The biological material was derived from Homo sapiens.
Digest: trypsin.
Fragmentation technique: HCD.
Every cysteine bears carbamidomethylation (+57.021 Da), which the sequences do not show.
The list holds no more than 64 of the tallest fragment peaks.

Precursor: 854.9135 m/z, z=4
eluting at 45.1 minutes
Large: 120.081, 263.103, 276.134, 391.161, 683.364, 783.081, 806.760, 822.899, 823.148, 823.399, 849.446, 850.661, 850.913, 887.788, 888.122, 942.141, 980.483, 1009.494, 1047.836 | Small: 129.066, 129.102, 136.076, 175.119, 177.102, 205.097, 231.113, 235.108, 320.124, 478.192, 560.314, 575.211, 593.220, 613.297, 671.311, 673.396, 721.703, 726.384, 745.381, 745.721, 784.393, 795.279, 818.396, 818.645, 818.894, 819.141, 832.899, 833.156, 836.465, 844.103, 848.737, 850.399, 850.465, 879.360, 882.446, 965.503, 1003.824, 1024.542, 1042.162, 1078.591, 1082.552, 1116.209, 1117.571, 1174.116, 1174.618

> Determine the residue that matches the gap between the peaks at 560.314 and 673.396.
A gap of 113.082 fits leucine or isoleucine (L/I), residue mass 113.084.

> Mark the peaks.
y_1 = 175.12; y_4 = 560.31; y_5 = 673.40; y_6 = 836.47; y_7 = 965.50; y_8 = 1078.59; y_16(2+) = 1024.54; y_16(3+) = 683.36; y_17(3+) = 721.70; y_18(2+) = 1117.57; y_18(3+) = 745.38; y_19(2+) = 1174.12; y_19(3+) = 783.08; y_20(3+) = 806.76; y_21(3+) = 849.45; y_22(3+) = 887.79; y_23(3+) = 942.14; y_24(3+) = 980.48; y_25(3+) = 1009.49; y_26(3+) = 1047.84; y_27(4+) = 822.90; b_2 = 129.07; b_3 = 276.13; b_4 = 391.16; b_5 = 478.19; b_6 = 593.22; b_6-H2O = 575.21; p-NH3(4+) = 850.66; GF-CO internal = 177.10; GF internal = 205.10; FD-CO internal = 235.11; FD internal = 263.10; GFD internal = 320.12; Imm-F = 120.08; Imm-Y = 136.08; y_18(3+) iso1 = 745.72; y_27(4+) iso1 = 823.15; y_27(4+) iso2 = 823.40; p-NH3(4+) iso1 = 850.91; y_22(3+) iso1 = 888.12; y_19(2+) iso1 = 1174.62

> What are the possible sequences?
AGFDSDYDQALADIRENEQSLLEYLEKQR (almost certain)